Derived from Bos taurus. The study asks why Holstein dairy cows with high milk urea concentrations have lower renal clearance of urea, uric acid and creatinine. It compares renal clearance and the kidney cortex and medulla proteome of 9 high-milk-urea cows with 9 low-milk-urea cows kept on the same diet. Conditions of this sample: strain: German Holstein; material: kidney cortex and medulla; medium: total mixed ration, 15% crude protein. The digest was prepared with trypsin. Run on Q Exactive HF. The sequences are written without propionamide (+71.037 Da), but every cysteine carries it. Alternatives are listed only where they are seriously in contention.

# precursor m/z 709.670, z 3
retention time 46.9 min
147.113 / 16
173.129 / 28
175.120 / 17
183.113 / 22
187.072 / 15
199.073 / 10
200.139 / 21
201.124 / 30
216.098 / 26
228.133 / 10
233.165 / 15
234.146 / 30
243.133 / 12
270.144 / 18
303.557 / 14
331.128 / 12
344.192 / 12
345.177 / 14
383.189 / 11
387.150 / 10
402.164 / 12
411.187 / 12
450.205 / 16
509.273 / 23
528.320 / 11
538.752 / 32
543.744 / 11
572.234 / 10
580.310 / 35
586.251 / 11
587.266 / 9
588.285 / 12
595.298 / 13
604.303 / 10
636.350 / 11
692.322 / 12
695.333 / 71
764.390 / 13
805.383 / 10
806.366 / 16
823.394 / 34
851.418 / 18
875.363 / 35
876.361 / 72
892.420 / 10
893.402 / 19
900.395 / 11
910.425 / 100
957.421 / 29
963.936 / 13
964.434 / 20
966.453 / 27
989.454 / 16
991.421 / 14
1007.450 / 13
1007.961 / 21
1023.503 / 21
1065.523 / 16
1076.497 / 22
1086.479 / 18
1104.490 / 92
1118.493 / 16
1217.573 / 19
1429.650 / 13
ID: LSSVSSHDSGFISQDAFQSK
Match probability: 99%
Modifications: none | Molecular formula: C91H139N25O34 | Calculated monoisotopic mass: 2125.9916 Da | Intensity explained: 59% | Cleavages seen: 13 of 19 | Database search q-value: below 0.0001 | Protein: MTSS I-BAR domain containing 1 (MTSS1, A0A3Q1LLN6) | Residues: 317-336 | Organism: Bos taurus
Assignments: 147.113 is y1 +K, 234.146 is y2 +S, 509.273 is y4 +FQ, 580.310 is y5 +A, 695.333 is y6 +D, 823.394 is y7 +Q, 910.425 is y8 +S, 1023.503 is y9 +I, 1429.650 is y13, 963.936 is y18^2+, 1007.450 is y19^2+ +S, 201.124 is b2 +LS, 900.395 is b9, 957.421 is b10 +G, 1104.490 is b11 +F, 1217.573 is b12 +I, 344.192 is y3-18, 345.177 is y3-17, 805.383 is y7-18, 806.366 is y7-17, 892.420 is y8-18, 893.402 is y8-17, 183.113 is b2-18, 270.144 is b3-18, 1086.479 is b11-18, 543.744 is b11-18^2+, 173.129 is a2, 1076.497 is a11, 187.072 is int(DA), 216.098 is int(SQ), 964.434 is y18^2+ 13C